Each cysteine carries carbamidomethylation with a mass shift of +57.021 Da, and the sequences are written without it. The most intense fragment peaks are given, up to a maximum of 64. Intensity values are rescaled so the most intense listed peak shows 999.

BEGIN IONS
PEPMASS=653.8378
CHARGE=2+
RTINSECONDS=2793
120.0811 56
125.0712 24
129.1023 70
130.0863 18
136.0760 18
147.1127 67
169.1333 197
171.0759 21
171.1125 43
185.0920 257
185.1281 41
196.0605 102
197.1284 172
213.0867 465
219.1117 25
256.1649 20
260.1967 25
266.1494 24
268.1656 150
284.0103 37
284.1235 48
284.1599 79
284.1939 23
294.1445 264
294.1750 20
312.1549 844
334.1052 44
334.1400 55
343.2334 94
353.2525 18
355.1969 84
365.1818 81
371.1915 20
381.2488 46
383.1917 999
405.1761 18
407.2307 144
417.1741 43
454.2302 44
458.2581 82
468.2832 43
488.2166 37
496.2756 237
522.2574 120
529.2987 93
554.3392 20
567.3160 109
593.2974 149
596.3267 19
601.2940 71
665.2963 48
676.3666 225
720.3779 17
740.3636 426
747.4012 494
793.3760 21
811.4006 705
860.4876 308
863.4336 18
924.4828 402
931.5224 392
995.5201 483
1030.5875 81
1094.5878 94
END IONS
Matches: {"DPVAIAFADM[Oxidation]LK": "99%"}
PTMs: oxidation on M10; Elemental formula: C59H95N13O18S; Intensity explained: 94%; Bond coverage: 11 of 11; Species: Homo sapiens; Measured neutral mass: 1305.661 Da
Fragment assignments: b4 (383.1917); b3 (312.1549); y7 (811.4006); y7-CH4SO (747.4012); y9 (995.5201); b2 (213.0867); y6 (740.3636); y8 (924.4828); y9-CH4SO (931.5224); y8-CH4SO (860.4876); b3-H2O (294.1445); a2 (185.0920); b5 (496.2756); y6-CH4SO (676.3666); int PV-CO (169.1333); int PV (197.1284); int PVA (268.1656); y5 (593.2974); y3 (407.2307); y4 (522.2574); b6 (567.3160); y10 (1094.5878); y3-CH4SO (343.2334); y5-CH4SO (529.2987); a4 (355.1969); y4-CH4SO (458.2581); y10-CH4SO (1030.5875); b4-H2O (365.1818); a3 (284.1599); y1-H2O (129.1023); y1 (147.1127); imm(F) (120.0811); int FAD (334.1400); int PVAI (381.2488); y8-NH3^2+ (454.2302); int ADM[Oxidation] (334.1052); a5 (468.2832); int VA (171.1125); int AI (185.1281); int AF (219.1117); y2 (260.1967); int VAI (284.1939); int AIA (256.1649); y11^2+ (596.3267); int AFAD (405.1761); y1-NH3 (130.0863)

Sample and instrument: The origin of the sample is Homo sapiens. These are HCD spectra.